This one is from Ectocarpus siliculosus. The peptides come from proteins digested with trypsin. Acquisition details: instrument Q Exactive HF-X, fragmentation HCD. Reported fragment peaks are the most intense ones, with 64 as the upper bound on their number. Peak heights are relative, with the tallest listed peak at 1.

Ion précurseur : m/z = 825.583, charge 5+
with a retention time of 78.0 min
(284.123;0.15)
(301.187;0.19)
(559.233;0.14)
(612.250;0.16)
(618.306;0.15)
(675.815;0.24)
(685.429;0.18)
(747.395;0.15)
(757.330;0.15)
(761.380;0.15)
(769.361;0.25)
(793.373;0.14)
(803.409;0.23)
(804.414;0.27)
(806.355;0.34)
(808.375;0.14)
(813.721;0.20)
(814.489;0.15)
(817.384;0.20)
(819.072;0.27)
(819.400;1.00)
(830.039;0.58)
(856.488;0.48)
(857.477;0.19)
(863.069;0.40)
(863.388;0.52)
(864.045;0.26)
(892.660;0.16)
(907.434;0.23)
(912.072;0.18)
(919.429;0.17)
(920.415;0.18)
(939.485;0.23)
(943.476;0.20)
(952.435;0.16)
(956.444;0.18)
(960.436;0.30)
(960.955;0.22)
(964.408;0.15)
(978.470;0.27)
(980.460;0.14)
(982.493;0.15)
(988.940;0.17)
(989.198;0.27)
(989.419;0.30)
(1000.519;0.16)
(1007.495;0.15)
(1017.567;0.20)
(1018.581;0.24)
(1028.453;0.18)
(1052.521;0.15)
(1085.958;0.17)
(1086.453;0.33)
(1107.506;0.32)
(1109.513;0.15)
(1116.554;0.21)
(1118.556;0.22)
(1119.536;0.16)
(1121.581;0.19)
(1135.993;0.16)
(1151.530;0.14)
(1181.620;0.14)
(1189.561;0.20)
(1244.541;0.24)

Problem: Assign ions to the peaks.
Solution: 301.187 y(3) | 747.395 y(7) | 907.434 y(8) | 978.470 y(9) | 1107.506 y(10) | 618.306 y(11)++ | 675.815 y(12)++ | 964.408 y(17)++ | 1028.453 y(18)++ | 1085.958 y(19)++ | 757.330 y(20)+++ | 806.355 y(21)+++ | 1244.541 y(22)++ | 830.039 y(22)+++ | 863.069 y(23)+++ | 912.072 y(24)+++ | 1151.530 y(30)+++ | 559.233 b(5) | 1000.519 b(9) | 769.361 b(13)++ | 863.388 b(22)+++ | 284.123 b(3)-H2O | 919.429 b(16)-NH3++ | 1086.453 y(19)++ iso1

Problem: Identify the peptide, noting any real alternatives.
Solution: ATEEQLKTVM[+15.9949]ENFVAFVDKC[+57.0215]C[+57.0215]AADDKEAC[+57.0215]FAVEGPK (99%)